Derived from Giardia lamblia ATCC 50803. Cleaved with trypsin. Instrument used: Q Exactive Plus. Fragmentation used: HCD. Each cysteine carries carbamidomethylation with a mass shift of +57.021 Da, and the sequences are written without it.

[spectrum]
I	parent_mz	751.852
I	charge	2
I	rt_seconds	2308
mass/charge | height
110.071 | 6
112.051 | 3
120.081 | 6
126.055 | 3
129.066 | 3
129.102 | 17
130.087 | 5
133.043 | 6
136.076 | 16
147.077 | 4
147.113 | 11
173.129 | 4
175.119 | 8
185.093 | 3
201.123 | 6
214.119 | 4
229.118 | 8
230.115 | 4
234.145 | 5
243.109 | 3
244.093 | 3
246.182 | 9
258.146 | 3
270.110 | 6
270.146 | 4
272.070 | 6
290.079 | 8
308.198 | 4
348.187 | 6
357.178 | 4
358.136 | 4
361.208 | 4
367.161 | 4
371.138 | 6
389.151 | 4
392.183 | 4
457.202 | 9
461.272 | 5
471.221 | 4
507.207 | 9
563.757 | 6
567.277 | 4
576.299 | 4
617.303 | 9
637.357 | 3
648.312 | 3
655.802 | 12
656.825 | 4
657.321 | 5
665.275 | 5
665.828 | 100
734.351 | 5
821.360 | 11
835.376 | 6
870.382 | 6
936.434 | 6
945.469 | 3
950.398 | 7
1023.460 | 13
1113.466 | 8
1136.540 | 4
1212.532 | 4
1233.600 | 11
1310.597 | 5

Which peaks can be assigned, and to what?
129.102 is y1-H2O, 130.087 is y1-NH3, 147.113 is y1, 173.129 is int. LS-CO, 201.123 is int. LS, 229.118 is int. DI, 234.145 is y2, 270.110 is b3, 308.198 is int. PPL, 348.187 is y3, 367.161 is b4, 461.272 is y4, 567.277 is b6, 576.299 is y5, 617.303 is y12++, 656.825 is y13-H2O++, 657.321 is y13-NH3++, 665.828 is y13++, 835.376 is y8, 936.434 is y9, 1023.460 is y10, 1136.540 is y11, 1233.600 is y12

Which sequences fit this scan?
GDPPLSTGSDDINSK
Conf.: 99%
Likely also present: ECVYEGVECNSR, charge 2, m/z 751.31; its peaks: 175.119 is y1, 290.079 is b2, 389.151 is b3, 821.360 is y7, 950.398 is y8, 1113.466 is y9, 1212.532 is y10